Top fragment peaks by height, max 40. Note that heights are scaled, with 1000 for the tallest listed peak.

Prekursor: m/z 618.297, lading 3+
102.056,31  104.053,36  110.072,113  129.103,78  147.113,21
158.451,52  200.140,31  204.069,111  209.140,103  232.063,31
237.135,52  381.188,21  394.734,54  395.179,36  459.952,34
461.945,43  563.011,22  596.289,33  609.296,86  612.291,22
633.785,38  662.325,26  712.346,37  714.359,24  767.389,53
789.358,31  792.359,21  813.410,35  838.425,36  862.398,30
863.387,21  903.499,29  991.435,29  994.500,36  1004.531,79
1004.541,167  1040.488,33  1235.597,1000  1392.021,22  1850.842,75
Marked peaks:
147.113: y1 +K
767.389: y6
838.425: y7 +A
1040.488: y9 +SD
237.135: b2 +HV
712.346: b7
129.103: y1-H2O
209.140: a2
612.291: precursor-H2O³⁺
102.056: imm(E)
104.053: imm(M)
110.072: imm(H)
Candidate peptides: {"HVMVSTGTSDADFEKTK": "good"}
Modifications: none | Elemental formula: C78H125N21O29S | Theoretical neutral mass: 1851.8673 Da | Intensity explained: 22% | Bond coverage: 6 of 16 | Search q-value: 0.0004 | Taxon: Escherichia coli | Precursor neutral mass: 1851.869 Da

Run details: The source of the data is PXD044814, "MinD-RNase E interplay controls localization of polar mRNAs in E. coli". organism=Escherichia coli. The sample: strain: chi1488 (minicell-producing); material: minicells (cell poles); extract: anti-GFP pull-down of MS2-GFP-bound RNA, on-bead tryptic digest. Peptides were generated by digestion with trypsin. Acquired on Q Exactive Plus. Peaks come from MaxQuant's processed lists, in which most multiply charged fragments are given as 1+.